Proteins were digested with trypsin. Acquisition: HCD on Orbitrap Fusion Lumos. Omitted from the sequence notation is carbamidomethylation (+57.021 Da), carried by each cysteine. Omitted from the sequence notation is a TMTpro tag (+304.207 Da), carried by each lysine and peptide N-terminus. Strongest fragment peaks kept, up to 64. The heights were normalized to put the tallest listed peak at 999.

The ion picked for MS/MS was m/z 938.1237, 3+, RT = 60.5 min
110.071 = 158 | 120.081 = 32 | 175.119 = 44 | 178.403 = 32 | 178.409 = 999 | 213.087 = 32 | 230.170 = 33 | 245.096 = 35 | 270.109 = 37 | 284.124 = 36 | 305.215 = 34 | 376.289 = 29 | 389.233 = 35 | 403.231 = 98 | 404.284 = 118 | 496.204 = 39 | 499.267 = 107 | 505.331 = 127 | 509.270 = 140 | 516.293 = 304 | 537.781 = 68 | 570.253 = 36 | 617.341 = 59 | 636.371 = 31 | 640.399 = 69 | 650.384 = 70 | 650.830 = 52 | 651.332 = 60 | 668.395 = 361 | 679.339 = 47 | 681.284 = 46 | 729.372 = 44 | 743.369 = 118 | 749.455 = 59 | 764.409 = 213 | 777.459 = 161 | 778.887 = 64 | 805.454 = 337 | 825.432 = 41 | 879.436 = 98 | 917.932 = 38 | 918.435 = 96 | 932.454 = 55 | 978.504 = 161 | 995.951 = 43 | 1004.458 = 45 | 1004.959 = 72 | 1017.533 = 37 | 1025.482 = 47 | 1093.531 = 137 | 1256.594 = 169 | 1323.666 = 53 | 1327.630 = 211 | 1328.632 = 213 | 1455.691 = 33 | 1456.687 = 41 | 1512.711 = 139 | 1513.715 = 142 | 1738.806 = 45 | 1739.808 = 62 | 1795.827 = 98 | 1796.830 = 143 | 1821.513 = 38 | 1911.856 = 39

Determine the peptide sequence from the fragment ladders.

Precursor m/z 938.1237 at 3+ works out to 2811.349 Da neutral mass.

Take water plus a proton (19.018) as the start and read the y series from the C-terminus:
y1 175.119: +156.101 = R
y 516.293: +341.174 = a stretch that the mass alone does not identify
y 617.341: +101.048 = T
y 764.409: +147.068 = F
y 879.436: +115.027 = D
y 978.504: +99.068 = V
y 1093.531: +115.027 = D
y 1256.594: +163.063 = Y
y 1327.630: +71.036 = A
y 1455.691: +128.061 = Q
y 1512.711: +57.020 = G
y 1738.806: +226.095 = a gap that fits E + P (order open)
y 1795.827: +57.021 = G
Gap from the last y ion to MH+: 1016.53 = a stretch that the mass alone does not identify

From a start of one proton (1.007), the b ions read from the N-terminal end:
b1 404.284: +403.277 = V with the terminal +304.21
b2 505.331: +101.047 = T
b3 668.395: +163.064 = Y
b4 805.454: +137.059 = H
b6 1017.533: +212.079 = a gap that fits D + P (order open)

From these steps alone: VTYH{212.079}G{226.095}GQAYDVDFT{341.174}R.

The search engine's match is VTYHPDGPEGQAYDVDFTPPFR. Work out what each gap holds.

212.079 = PD (calculated 212.080)
226.095 = PE (calculated 226.095)
341.174 = PPF (calculated 341.174)
The whole peptide comes to 2811.346 Da, against 2811.349 measured.

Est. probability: 0.99
Fragment ions: H immonium 110.07 | F immonium 120.08 | y1 175.12 | int. PD 213.09 | int. PDG 270.11 | int. GPE 284.12 | whole tag 305.22 | a1 376.29 | b4²⁺ 403.23 | b1 404.28 | int. PDGPE 496.20 | y4-NH3 499.27 | b2 505.33 | b6²⁺ 509.27 | y4 516.29 | b7²⁺ 537.78 | y5 617.34 | a3 640.40 | b3-H2O 650.38 | b9²⁺ 650.83 | b9²⁺ isotope 651.33 | b3 668.40 | b10²⁺ 679.34 | b11²⁺ 743.37 | y6 764.41 | a4 777.46 | b12²⁺ 778.89 | b4 805.45 | y7 879.44 | b14²⁺ 917.93 | precursor-NH3³⁺ 932.45 | y8 978.50 | y18-NH3²⁺ 995.95 | y18²⁺ 1004.46 | y18²⁺ isotope 1004.96 | b6 1017.53 | y9 1093.53 | y10 1256.59 | y11 1327.63 | y11 isotope 1328.63 | y12 1455.69 | y12 isotope 1456.69 | y13 1512.71 | y13 isotope 1513.72 | y15 1738.81 | y15 isotope 1739.81 | y16 1795.83 | y16 isotope 1796.83